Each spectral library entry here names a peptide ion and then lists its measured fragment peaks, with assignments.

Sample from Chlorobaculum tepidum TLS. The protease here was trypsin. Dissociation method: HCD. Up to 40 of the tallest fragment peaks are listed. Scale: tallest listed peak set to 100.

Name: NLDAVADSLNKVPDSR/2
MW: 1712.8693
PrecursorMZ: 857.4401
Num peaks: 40
183.113 7
187.071 5 int. DA
200.139 39 a2
211.108 7 b2-17
228.134 41 b2
245.124 4 y2-17
262.151 100 y2
286.140 8 int. DAV
300.156 5 int. LDA
325.151 5 b3-18
326.135 5 b3-17
343.161 28 b3
369.177 4
397.172 6 b4-17
414.198 30 b4
457.204 4 y4-17
468.247 4
474.231 52 y4
485.272 5 a5
513.267 6 b5
573.299 13 y5
601.312 4 y11(2+)
650.847 4 y12(2+)
686.365 4 y13(2+)
701.394 9 y6
728.393 6
815.436 19 y7
928.520 10 y8
1013.521 4
1015.552 39 y9
1062.483 5
1130.578 31 y10
1183.602 4 y11-18
1184.591 5 y11-17
1201.615 73 y11
1240.650 7 b12
1300.684 24 y12
1371.721 16 y13
1452.726 4 b14
1486.747 18 y14
Match confidence: 0.99

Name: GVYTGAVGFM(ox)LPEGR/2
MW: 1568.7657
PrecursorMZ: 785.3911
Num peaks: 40
185.092 9
192.101 10
197.129 9
201.123 11
213.123 9
227.103 9 int. PE
230.114 18 int. TGA
232.140 26 y2
237.123 19 int. YT-28
245.128 8
247.110 15 int. YT-18
265.118 17 int. YT
266.150 11
275.138 8
304.129 11 int. YTG-18
322.138 9 int. YTG
329.182 9 int. TGAV
345.213 24
361.185 8 y3
363.204 8
441.208 18 y4-17
458.236 58 y4
521.270 10 a6
531.257 18 b6-18
549.262 9 b6
571.320 25 y5
654.356 16 y6-64
718.354 14 y6
801.428 16 y7-64
858.446 100 y8-64
865.421 18 y7
922.445 82 y8
957.516 48 y9-64
1021.513 33 y9
1028.552 20 y10-64
1085.574 53 y11-64
1093.548 8
1149.572 29 y11
1186.618 28 y12-64
1250.627 14 y12
Match confidence: 0.99

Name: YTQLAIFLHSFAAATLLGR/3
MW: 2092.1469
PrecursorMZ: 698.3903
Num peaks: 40
185.128 13 int. LA
192.102 45
223.155 19 int. LH-28
230.113 17 int. TQ
237.123 41 a2
242.151 13 int. QL
247.107 15 b2-18
251.150 37 int. LH
254.150 9
265.118 14 b2
298.212 11 int. LAI
332.196 12 int. AIF
375.166 18 b3-18
398.220 9 int. FLH
436.230 10
559.354 19 y5
563.311 18 y11-18(2+)
572.318 40 y11(2+)
630.394 24 y6
693.389 9 y13-18(2+)
701.430 32 y7
702.393 15 y13(2+)
758.937 11 y14(2+)
772.466 37 y8
794.453 33 y15(2+)
850.996 28 y16(2+)
878.449 9
906.023 13 y17-18(2+)
906.515 30 y17-17(2+)
915.022 12 y17(2+)
919.533 45 y9
966.052 9
1002.580 10
1006.568 100 y10
1025.517 22
1143.625 82 y11
1256.712 23 y12
1282.645 9
1403.781 22 y13
1404.759 10
Match confidence: 0.99

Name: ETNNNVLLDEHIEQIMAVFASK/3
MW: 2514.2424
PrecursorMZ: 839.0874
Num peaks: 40
185.092 32
203.102 21 a2
212.066 25
213.087 35 b2-18
229.093 38 int. NN
234.144 67 y2
261.160 29
267.109 21 int. EH
305.182 54 y3
309.120 22
326.110 21
378.141 19
382.135 36 int. DEH
452.250 100 y4
495.220 36 int. LDEH
538.189 24
551.317 33 y5
555.215 27 b5-18
556.202 20 b5-17
608.303 35
622.355 37 y6
637.259 26
654.282 29 b6-18
687.364 23 y12(2+)
721.388 18
753.396 44 y7
775.399 44
809.401 21 y14(2+)
850.430 20
865.406 25
865.944 25 y15(2+)
866.469 22
922.484 42 y16(2+)
978.493 40
994.539 26 y9
1091.566 22
1123.580 69 y10
1236.667 35 y11
1293.656 22
1392.721 22
Match confidence: 0.99